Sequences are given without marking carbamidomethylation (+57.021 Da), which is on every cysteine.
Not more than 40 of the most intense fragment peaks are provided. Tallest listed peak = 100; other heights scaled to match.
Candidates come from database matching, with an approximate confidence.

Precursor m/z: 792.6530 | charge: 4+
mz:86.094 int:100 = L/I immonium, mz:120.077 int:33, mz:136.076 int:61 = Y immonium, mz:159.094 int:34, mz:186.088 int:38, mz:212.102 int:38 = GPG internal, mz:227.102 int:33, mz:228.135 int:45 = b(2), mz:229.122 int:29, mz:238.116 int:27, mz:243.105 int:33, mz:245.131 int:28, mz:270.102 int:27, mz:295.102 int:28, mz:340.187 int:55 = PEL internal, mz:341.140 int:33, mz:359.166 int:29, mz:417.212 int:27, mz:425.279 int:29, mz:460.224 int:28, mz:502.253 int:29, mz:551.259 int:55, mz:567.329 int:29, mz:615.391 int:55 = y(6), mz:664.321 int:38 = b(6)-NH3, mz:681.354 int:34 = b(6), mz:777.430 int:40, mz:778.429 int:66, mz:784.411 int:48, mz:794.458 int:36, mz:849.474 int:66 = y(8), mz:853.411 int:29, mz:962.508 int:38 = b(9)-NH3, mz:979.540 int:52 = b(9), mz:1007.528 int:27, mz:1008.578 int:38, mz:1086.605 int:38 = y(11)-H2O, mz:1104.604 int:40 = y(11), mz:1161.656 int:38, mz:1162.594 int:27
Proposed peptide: INNPELLGQYMIDAGTEFGPGTAYGNALIK 60%
Neutral mass: 3166.583 Da

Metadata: Taxon: Homo sapiens. For digestion, trypsin was used. The spectra were recorded on TripleTOF 5600.